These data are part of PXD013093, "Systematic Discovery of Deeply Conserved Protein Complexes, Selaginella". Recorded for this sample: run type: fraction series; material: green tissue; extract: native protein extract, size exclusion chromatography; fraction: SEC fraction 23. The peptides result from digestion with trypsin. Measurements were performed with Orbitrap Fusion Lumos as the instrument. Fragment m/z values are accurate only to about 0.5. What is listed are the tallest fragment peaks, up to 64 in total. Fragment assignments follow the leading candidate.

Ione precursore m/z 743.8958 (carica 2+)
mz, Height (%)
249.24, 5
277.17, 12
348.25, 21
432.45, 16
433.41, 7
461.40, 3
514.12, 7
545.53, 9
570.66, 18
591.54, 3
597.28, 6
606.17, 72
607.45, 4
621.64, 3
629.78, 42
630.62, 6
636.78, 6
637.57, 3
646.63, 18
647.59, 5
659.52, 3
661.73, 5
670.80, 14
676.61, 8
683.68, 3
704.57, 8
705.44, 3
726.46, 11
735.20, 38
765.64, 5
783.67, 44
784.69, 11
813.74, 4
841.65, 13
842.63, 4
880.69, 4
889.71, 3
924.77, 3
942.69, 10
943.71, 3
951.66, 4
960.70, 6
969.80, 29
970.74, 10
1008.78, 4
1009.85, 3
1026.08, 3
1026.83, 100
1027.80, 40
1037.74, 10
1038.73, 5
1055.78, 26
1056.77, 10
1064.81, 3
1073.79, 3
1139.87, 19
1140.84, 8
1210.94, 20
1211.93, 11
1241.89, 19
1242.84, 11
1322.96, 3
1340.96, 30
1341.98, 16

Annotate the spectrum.
y3 +WVK 432.45
y4 +I 545.53
y5 +T 646.63
y6 +H 783.67
y7 +W 969.80
y8 +G 1026.83
y8^2 514.12
y9 +L 1139.87
y9^2 570.66
y10 +A 1210.94
y10^2 606.17
y11^2 +E 670.80
b3 +FEA 348.25
b4 +L 461.40
b6 +GW 704.57
b7 +H 841.65
b8 +T 942.69
b9 +I 1055.78
b10 +W 1241.89
b11 +V 1340.96
y6-H2O 765.64
y7-H2O 951.66
y8-H2O 1008.78
b8-H2O 924.77
b9-H2O 1037.74
a2 249.24
a6 676.61
precursor-H2O^2 735.20
y5 isotope 647.59
b6 isotope 705.44
y6 isotope 784.69
b7 isotope 842.63
b8 isotope 943.71
y7 isotope 970.74
y8 isotope 1027.80
b9-H2O isotope 1038.73
b9 isotope 1056.77
y9 isotope 1140.84
y10 isotope 1211.93
b10 isotope 1242.84
b11 isotope 1341.98

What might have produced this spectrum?
FEALGWHTIWVK
Confidence: confident